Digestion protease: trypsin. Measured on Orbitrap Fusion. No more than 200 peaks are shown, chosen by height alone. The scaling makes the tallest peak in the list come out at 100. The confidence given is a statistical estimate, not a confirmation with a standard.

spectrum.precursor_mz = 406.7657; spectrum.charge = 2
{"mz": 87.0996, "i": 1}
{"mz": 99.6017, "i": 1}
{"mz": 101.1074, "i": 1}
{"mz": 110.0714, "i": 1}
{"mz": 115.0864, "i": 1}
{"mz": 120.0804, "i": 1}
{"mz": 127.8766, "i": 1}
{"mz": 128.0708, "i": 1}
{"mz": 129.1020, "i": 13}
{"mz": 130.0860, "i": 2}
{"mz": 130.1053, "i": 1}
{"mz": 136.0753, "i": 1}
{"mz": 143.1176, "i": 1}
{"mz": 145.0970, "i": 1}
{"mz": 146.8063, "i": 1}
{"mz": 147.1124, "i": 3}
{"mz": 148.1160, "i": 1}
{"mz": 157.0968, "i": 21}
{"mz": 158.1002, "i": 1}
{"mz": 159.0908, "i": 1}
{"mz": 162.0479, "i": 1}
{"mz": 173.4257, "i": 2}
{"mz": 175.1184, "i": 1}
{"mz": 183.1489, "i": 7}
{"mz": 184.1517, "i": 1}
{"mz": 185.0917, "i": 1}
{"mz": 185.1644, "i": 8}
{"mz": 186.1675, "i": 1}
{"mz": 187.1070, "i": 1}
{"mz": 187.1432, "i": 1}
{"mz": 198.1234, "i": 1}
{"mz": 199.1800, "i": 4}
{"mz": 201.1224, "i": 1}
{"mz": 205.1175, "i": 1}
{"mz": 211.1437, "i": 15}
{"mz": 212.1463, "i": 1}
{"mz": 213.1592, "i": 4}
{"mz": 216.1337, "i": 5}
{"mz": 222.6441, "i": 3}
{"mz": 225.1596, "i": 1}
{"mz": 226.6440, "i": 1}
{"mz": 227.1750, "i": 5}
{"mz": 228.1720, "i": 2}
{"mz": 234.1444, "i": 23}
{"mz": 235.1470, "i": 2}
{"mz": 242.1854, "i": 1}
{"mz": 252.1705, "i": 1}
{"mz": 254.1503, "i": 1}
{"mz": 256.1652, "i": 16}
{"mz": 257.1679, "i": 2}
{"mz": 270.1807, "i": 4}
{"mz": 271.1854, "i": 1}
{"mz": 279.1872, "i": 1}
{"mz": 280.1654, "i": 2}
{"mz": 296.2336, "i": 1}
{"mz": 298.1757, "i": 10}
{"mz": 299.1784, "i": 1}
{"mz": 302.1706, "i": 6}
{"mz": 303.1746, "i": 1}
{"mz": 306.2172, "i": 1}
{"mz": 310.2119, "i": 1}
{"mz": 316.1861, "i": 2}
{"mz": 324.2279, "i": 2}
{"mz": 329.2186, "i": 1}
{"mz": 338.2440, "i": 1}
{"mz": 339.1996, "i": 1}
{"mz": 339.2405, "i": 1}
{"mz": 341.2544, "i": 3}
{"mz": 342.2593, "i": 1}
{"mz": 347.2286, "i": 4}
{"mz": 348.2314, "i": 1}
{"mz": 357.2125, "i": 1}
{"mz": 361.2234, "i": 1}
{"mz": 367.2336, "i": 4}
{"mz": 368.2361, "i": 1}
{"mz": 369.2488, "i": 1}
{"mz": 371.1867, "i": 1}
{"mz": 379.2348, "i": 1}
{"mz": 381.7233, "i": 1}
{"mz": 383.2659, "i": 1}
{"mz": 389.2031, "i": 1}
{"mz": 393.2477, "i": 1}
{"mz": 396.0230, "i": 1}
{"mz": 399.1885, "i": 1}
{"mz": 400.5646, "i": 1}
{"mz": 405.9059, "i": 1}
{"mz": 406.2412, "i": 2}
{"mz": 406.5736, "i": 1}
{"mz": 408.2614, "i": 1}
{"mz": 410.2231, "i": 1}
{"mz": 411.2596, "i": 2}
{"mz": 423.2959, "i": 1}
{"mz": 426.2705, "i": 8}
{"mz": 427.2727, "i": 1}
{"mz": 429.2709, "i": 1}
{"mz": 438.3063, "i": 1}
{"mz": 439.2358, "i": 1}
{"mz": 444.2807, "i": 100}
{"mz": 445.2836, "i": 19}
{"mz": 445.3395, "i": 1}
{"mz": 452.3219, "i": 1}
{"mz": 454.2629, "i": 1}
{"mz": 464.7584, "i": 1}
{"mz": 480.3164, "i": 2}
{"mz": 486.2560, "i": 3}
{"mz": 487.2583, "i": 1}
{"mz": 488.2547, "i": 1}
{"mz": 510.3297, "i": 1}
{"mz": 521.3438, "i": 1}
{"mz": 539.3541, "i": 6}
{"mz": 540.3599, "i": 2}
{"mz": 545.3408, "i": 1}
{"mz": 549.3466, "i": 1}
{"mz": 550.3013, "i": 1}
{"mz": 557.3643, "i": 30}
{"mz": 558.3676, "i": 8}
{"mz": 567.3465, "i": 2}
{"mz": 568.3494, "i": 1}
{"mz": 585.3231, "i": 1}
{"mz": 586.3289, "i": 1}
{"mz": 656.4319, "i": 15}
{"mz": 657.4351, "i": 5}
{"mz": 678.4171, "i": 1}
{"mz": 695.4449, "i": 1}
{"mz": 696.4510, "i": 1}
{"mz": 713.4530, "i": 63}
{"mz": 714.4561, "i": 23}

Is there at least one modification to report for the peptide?
No, there is none to report.

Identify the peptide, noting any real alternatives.
VGVLPLSK (99%)

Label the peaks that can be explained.
101.11 → immonium K
129.10 → a2
130.09 → y1-NH3
130.11 → a2 M+1
147.11 → y1
148.12 → y1 M+1
157.10 → b2
158.10 → b2 M+1
183.15 → internal-LP-CO
184.15 → internal-LP-CO M+1
185.16 → internal-VL-CO
186.17 → internal-VL-CO M+1
201.12 → internal-LS
211.14 → internal-LP
212.15 → internal-LP M+1
213.16 → internal-VL
216.13 → y2-H2O
222.64 → y4 2+
228.17 → a3
234.14 → y2
235.15 → y2 M+1
256.17 → b3
257.17 → b3 M+1
270.18 → y5-H2O 2+
279.19 → y5 2+
280.17 → internal-PLS-H2O
298.18 → internal-PLS
299.18 → internal-PLS M+1
310.21 → internal-VLP
324.23 → internal-LPL
329.22 → y3-H2O
341.25 → a4
342.26 → a4 M+1
347.23 → y3
348.23 → y3 M+1
367.23 → internal-GVLP
368.24 → internal-GVLP M+1
369.25 → b4
411.26 → internal-LPLS
423.30 → internal-VLPL
426.27 → y4-H2O
427.27 → y4-H2O M+1
444.28 → y4
445.28 → y4 M+1
539.35 → y5-H2O
540.36 → y5-H2O M+1
557.36 → y5
558.37 → y5 M+1
656.43 → y6
657.44 → y6 M+1
695.44 → y7-H2O
696.45 → y7-H2O M+1
713.45 → y7
714.46 → y7 M+1

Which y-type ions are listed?
y1, y2, y3, y4, y5, y6 and y7.

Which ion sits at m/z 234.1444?
Peak m/z 234.1444 -> y2: the last 2 residues (SK), charge 1+.

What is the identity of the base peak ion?
It is y4 at m/z 444.2807: the last 4 residues (PLSK), charge 1+.